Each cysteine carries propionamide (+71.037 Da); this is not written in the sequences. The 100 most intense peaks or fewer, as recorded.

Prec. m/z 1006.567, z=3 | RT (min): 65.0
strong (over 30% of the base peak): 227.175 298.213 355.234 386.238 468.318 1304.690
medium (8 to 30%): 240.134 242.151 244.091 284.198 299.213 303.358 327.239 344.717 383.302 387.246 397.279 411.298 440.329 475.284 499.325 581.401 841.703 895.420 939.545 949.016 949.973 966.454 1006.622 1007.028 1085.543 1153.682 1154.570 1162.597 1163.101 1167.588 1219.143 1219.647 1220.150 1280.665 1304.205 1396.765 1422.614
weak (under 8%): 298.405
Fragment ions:
227.175 → b2
240.134 → int. PAA
242.151 → int. LQ
244.091 → int. NE
284.198 → int. IGL
298.213 → b3
299.213 → b3 iso1
355.234 → int. LQI
383.302 → a4
386.238 → y4
387.246 → y4 iso1
397.279 → int. IGLI
411.298 → b4
468.318 → b5
499.325 → y5
581.401 → b6
939.545 → y9
949.016 → y18++
1153.682 → y11
1162.597 → y22++
1163.101 → y22++ iso1
1219.143 → y23++
1219.647 → y23++ iso1
1220.150 → y23++ iso2
1304.205 → y25++
Candidates:
  ILAIGLINEALDEGDAQKTLQALQIPAAK [good]
PTMs: none
Molecular formula: C134H229N35O43
Intensity explained: 72%
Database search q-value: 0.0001
Taxon: Mus musculus
Precursor neutral mass: 3016.679 Da

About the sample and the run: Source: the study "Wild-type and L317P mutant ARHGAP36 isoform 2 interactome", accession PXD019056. This sample is of Mus musculus origin. Recorded for this sample: strain: NIH-3T3; material: fibroblast cells; treatment: retroviral transduction of ARHGAP36-LAP; time: 24 hours after transduction; medium: DMEM with 10% calf serum; extract: LAP tandem affinity purification (anti-GFP and S-protein beads), on-bead digest. The peptides result from digestion with trypsin.